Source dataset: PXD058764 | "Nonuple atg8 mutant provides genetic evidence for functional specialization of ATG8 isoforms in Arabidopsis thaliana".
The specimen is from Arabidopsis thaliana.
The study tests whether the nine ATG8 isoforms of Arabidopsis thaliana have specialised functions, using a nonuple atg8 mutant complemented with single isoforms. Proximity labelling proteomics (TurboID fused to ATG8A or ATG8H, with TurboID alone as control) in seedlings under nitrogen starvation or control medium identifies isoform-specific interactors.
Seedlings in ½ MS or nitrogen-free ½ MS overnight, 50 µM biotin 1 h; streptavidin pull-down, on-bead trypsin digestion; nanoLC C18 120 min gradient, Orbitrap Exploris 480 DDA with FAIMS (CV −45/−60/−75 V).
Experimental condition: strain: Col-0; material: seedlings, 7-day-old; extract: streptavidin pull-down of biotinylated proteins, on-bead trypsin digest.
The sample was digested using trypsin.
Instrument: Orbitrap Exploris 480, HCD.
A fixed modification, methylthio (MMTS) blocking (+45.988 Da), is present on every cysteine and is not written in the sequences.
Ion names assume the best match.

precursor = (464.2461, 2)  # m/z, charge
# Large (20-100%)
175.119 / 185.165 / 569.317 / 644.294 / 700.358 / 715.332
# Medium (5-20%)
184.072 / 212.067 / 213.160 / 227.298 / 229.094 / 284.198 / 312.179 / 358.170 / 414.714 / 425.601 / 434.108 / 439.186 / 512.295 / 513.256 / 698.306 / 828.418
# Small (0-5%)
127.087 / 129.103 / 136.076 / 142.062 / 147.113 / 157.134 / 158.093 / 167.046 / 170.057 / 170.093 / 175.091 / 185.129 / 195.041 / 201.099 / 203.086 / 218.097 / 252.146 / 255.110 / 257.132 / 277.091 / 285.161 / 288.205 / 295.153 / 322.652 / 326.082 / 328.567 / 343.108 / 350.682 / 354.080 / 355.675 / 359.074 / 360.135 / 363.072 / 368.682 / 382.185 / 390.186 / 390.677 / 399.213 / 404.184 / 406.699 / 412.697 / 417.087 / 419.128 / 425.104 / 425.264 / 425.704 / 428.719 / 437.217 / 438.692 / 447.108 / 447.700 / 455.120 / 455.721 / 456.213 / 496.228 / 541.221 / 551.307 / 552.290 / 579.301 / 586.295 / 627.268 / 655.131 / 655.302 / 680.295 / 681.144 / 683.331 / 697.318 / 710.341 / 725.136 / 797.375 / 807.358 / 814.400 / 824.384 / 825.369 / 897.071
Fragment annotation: 175.119 (y1 +R), 312.179 (y2 +H), 399.213 (y3 +S), 513.256 (y4 +N), 257.132 (y4++), 644.294 (y5 +M), 322.652 (y5++), 715.332 (y6 +A), 358.170 (y6++), 828.418 (y7 +I), 414.714 (y7++), 213.160 (b2 +VI), 284.198 (b3 +A), 158.093 (y1-NH3), 295.153 (y2-NH3), 382.185 (y3-NH3), 496.228 (y4-NH3), 627.268 (y5-NH3), 697.318 (y6-H2O), 698.306 (y6-NH3), 368.682 (b7-NH3++), 185.165 (a2), 157.134 (int. IA-CO), 175.091 (int. AM-CO), 185.129 (int. IA), 203.086 (int. AM)
Candidates:
1) VIAMNSHR: 0.99
Precursor error: +2.2 ppm
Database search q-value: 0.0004
Stretches of unproven order: none